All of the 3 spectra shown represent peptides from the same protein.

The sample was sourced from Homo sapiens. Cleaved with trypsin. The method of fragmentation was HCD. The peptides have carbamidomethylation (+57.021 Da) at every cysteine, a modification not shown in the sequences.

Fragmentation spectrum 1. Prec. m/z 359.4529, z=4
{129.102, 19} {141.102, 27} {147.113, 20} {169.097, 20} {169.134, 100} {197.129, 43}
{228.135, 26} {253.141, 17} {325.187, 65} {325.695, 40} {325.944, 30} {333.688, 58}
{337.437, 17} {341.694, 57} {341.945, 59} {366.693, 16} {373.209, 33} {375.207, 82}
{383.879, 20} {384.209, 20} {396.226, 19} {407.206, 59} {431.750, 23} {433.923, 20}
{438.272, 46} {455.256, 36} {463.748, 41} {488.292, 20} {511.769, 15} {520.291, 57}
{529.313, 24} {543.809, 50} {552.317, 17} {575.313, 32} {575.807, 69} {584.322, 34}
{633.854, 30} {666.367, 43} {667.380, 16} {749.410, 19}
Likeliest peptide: APVQLLM[Oxidation]HRPEK
Posterior probability: 99%
Matched peaks:
m/z 147.113: y1
m/z 373.209: y3
m/z 529.313: y4
m/z 666.367: y5
m/z 333.688: y5²⁺
m/z 407.206: y6²⁺
m/z 463.748: y7²⁺
m/z 520.291: y8²⁺
m/z 584.322: y9²⁺
m/z 633.854: y10²⁺
m/z 455.256: y11³⁺
m/z 341.694: y11⁴⁺
m/z 169.097: b2
m/z 396.226: b4
m/z 129.102: y1-H2O
m/z 749.410: y6-CH4SO
m/z 375.207: y6-CH4SO²⁺
m/z 431.750: y7-CH4SO²⁺
m/z 488.292: y8-CH4SO²⁺
m/z 552.317: y9-CH4SO²⁺
m/z 575.313: y9-H2O²⁺
m/z 575.807: y9-NH3²⁺
m/z 141.102: a2
m/z 169.134: int PV-CO
m/z 197.129: int PV
m/z 228.135: int VQ
m/z 325.187: int PVQ
m/z 438.272: int PVQL
m/z 341.945: y11⁴⁺ iso1

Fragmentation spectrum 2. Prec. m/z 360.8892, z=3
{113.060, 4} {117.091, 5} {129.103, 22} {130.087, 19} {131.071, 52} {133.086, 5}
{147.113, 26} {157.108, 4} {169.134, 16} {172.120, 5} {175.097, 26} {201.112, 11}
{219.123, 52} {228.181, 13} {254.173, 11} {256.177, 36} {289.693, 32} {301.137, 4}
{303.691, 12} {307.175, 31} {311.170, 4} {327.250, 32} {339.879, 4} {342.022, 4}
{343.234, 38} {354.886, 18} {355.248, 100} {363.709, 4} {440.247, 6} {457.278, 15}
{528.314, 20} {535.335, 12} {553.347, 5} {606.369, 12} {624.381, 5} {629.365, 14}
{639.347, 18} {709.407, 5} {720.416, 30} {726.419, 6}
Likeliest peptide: RVVPTANPVK
Posterior probability: 99%
Matched peaks:
m/z 147.113: y1
m/z 343.234: y3
m/z 172.120: y3²⁺
m/z 457.278: y4
m/z 528.314: y5
m/z 629.365: y6
m/z 726.419: y7
m/z 363.709: y7²⁺
m/z 256.177: b2
m/z 355.248: b3
m/z 553.347: b5
m/z 624.381: b6
m/z 129.103: y1-H2O
m/z 130.087: y1-NH3
m/z 440.247: y4-NH3
m/z 535.335: b5-H2O
m/z 606.369: b6-H2O
m/z 303.691: b6-H2O²⁺
m/z 720.416: b7-H2O
m/z 228.181: a2
m/z 327.250: a3
m/z 354.886: precursor-H2O³⁺
m/z 311.170: int NPV

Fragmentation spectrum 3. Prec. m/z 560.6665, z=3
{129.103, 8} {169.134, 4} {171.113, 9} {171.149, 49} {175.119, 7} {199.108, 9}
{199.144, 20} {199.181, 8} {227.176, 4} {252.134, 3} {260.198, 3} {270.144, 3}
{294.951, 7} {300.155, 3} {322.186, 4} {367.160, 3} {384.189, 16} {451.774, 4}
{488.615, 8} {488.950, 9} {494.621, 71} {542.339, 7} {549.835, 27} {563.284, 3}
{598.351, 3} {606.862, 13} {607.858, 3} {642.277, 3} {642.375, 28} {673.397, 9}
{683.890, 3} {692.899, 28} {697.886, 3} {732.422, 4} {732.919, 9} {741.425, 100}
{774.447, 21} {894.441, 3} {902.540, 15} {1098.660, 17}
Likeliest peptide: VVPTANPVKTNGTLLR
Posterior probability: 99%
Matched peaks:
m/z 175.119: y1
m/z 673.397: y6
m/z 774.447: y7
m/z 902.540: y8
m/z 451.774: y8²⁺
m/z 1098.660: y10
m/z 549.835: y10²⁺
m/z 606.862: y11²⁺
m/z 642.375: y12²⁺
m/z 692.899: y13²⁺
m/z 741.425: y14²⁺
m/z 494.621: y14³⁺
m/z 199.144: b2
m/z 683.890: y13-H2O²⁺
m/z 732.422: y14-H2O²⁺
m/z 171.149: a2
m/z 171.113: int PT-CO
m/z 199.108: int PT
m/z 199.181: int LL-CO
m/z 227.176: int LL
m/z 252.134: int PTA-H2O
m/z 270.144: int PTA
m/z 384.189: int PTAN

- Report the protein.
  Protein Largen (PRR16, Q569H4).

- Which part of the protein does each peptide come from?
  RVVPTANPVK (139-148), VVPTANPVKTNGTLLR (140-155), APVQLLMHRPEK (182-193).

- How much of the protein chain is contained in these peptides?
  They cover 10% of the protein, 29 of its 304 residues.